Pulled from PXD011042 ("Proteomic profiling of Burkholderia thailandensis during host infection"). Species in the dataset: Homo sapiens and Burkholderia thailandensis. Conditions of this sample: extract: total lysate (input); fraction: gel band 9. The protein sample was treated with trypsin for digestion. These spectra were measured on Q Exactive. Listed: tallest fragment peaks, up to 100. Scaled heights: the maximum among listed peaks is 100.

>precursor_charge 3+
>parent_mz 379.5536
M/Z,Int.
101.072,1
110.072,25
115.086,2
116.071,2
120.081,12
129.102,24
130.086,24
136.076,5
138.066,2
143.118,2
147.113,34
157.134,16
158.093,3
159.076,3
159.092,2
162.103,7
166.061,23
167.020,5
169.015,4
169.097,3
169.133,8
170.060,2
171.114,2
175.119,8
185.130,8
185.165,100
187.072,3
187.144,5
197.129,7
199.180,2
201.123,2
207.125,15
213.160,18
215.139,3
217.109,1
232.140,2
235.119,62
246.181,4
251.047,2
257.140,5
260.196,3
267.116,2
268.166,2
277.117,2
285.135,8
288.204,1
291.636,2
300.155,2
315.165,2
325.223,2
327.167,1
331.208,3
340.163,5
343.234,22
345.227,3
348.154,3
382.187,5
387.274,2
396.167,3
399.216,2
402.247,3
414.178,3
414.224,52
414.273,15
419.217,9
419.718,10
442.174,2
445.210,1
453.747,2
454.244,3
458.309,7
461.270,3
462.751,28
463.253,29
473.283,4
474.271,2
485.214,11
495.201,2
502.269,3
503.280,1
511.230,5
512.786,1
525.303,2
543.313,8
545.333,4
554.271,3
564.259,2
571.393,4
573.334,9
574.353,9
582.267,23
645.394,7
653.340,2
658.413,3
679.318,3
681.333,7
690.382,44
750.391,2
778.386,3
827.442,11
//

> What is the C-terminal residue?
It is lysine (K).

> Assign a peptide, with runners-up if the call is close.
- LVPHFEAPVK (99%)

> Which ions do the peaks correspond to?
H immonium 110.072
F immonium 120.081
y1-H2O 129.102
y1-NH3 130.086
y1 147.113
AP internal 169.097
VP-CO internal 169.133
a2 185.165
VP internal 197.129
PH-CO internal 207.125
b2 213.160
PH internal 235.119
y2 246.181
HF-CO internal 257.140
APV internal 268.166
FE internal 277.117
HF internal 285.135
y3-H2O 325.223
y3 343.234
FEA internal 348.154
PHF internal 382.187
HFE-H2O internal 396.167
HFE internal 414.178
y7(2+) 414.224
y4 414.273
FEAP internal 445.210
y8-H2O(2+) 453.747
y8(2+) 462.751
y8(2+) isotope 463.253
HFEA internal 485.214
y9-H2O(2+) 503.280
PHFE internal 511.230
y5-H2O 525.303
y5 543.313
PHFEA internal 582.267
PHFEAP internal 679.318
y6 690.382
y7 827.442

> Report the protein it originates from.
Glutamine synthetase (glnA, A0AAW9D4T3, Burkholderia thailandensis), residues 325 to 334.

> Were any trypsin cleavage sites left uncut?
Zero.

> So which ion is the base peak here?
The identity of the m/z 185.165 peak is a2: the first 2 residues (LV), charge 1+, minus CO.